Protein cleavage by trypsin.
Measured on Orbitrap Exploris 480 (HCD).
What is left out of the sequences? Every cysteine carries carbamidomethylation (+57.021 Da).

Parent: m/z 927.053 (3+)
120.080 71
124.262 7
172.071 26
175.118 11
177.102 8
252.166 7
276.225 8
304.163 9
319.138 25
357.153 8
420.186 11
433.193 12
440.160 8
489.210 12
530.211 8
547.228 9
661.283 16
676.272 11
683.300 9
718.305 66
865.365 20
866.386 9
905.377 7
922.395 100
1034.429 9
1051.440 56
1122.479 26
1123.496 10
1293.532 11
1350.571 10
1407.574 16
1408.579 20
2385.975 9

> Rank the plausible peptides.
NGFTSGFGGGNDGGFGGGNAEGFGNNEER 99%

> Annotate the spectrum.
{"120.080": "Imm-F", "172.071": "b2", "175.118": "y1", "304.163": "y2", "319.138": "b3", "420.186": "b4", "433.193": "y7++", "489.210": "b5-H2O", "530.211": "y4-NH3", "661.283": "y5", "718.305": "y6", "865.365": "y7", "905.377": "y8-NH3", "922.395": "y8", "1034.429": "y9-NH3", "1051.440": "y9", "1122.479": "y10", "1293.532": "y12", "1350.571": "y13", "1407.574": "y14", "1408.579": "y14 isotope"}

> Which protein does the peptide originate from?
ATP-dependent RNA helicase glh-2 (glh-2, Q966L9), residues 422 to 450.

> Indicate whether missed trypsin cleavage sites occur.
None present.

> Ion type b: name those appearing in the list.
b2, b3 and b4.